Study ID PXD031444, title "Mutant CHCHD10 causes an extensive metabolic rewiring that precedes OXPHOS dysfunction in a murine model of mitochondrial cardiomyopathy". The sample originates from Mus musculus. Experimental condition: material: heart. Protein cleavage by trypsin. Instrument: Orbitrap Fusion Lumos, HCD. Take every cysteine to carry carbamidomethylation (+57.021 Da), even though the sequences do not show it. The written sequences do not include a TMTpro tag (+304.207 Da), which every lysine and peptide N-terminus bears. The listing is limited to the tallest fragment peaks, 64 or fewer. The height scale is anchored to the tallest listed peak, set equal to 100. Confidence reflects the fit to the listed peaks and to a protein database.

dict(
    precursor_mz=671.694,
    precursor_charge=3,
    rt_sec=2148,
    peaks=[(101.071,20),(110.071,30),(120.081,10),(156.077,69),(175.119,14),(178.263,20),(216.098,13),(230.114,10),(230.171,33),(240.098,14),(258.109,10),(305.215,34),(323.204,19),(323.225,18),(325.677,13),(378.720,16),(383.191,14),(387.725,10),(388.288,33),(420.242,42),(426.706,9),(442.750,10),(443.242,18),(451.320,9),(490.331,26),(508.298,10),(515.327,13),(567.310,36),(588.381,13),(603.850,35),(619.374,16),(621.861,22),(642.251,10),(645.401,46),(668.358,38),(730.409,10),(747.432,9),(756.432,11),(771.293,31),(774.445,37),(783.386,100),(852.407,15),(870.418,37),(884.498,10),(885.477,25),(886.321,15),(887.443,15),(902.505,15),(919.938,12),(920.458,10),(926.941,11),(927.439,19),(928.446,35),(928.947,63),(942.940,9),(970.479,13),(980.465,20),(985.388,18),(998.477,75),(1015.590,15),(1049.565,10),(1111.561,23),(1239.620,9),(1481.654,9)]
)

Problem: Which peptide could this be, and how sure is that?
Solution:
1. DFTDSQLQEGKH | almost certain, 99%

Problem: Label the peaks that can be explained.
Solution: y1 156.077; y2 588.381; y3 645.401; y3++ 323.204; y4 774.445; y4++ 387.725; y5 902.505; y6 1015.590; y6++ 508.298; b1 420.242; b2 567.310; b3 668.358; b4 783.386; b5 870.418; b6 998.477; b7 1111.561; b8 1239.620; y4-H2O 756.432; y4-H2O++ 378.720; y5-H2O 884.498; y5-NH3 885.477; y5-H2O++ 442.750; y5-NH3++ 443.242; b5-H2O 852.407; b6-H2O 980.465; a6 970.479; int. SQ 216.098; int. QE-CO 230.114; int. QE-H2O 240.098; int. QE 258.109; int. GK 490.331; int. EGK 619.374; int. QEGK 747.432; imm(Q) 101.071; imm(H) 110.071; imm(F) 120.081; tag ion 305.215

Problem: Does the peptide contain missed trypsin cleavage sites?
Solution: 1 altogether: after K11.

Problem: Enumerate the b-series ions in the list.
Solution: b1, b2, b3, b4, b5, b6, b7 and b8.

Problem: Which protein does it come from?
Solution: Transgelin (Tagln, P37804), residues 162 to 173.

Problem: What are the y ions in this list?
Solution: y1, y2, y3, y4, y5 and y6.